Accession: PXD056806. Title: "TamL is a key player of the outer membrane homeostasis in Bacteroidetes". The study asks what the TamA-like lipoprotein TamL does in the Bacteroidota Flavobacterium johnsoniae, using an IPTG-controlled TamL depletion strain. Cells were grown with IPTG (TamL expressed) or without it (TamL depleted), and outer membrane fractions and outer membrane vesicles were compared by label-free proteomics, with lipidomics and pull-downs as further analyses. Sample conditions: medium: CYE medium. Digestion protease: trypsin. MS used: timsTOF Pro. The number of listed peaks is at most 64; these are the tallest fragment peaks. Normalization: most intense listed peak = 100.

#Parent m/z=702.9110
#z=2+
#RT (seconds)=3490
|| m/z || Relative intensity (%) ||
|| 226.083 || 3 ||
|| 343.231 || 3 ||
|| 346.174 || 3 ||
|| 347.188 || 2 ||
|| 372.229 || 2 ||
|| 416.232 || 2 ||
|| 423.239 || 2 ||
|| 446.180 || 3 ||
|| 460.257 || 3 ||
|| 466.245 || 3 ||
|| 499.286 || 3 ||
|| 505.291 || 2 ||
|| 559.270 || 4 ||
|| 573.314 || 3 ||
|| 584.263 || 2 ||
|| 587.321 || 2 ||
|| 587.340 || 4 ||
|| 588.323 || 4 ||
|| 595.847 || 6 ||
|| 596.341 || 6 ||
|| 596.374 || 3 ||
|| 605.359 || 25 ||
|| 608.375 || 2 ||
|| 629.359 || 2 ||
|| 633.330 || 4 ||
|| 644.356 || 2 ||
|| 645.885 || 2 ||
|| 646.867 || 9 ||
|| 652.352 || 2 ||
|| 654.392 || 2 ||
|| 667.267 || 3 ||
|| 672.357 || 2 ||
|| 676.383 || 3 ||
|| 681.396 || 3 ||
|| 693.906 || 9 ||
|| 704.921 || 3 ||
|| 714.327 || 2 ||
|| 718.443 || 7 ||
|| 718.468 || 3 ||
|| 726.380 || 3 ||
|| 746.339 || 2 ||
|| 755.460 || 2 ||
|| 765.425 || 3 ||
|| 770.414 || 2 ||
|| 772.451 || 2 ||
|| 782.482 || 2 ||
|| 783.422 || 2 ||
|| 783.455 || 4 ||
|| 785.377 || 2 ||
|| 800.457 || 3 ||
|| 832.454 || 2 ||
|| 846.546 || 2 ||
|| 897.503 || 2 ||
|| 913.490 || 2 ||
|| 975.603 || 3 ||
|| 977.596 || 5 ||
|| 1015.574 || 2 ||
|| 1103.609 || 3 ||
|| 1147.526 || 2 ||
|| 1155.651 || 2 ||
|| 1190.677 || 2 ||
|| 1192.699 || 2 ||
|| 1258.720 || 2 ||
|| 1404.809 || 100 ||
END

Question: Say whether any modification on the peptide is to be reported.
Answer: No, none.

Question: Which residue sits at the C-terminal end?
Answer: Lysine, i.e. K.

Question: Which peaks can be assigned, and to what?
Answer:
ion	m/z
y5	605.359
y6 +L	718.443
y7 +K	846.546
y8 +E	975.603
y10 +TN	1190.677
y10^2+	595.847
b5	559.270
b7 +KL	800.457
b8 +P	897.503
b10^2+ +FT	573.314
b11 +L	1258.720
y3-H2O	343.231
y10-NH3^2+	587.321
b7-NH3	783.422
prec-H2O^2+	693.906
prec	1404.809
internal-PFT	346.174

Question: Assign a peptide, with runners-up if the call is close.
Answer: LTTNEKLPFTLK
Probability: 99%

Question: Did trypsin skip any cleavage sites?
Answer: 1, on the C-terminal side of K6.

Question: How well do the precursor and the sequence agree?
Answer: The mass error is +3.6 ppm, as the calculated m/z is 702.9085.

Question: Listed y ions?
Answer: y5, y6, y7, y8 and y10.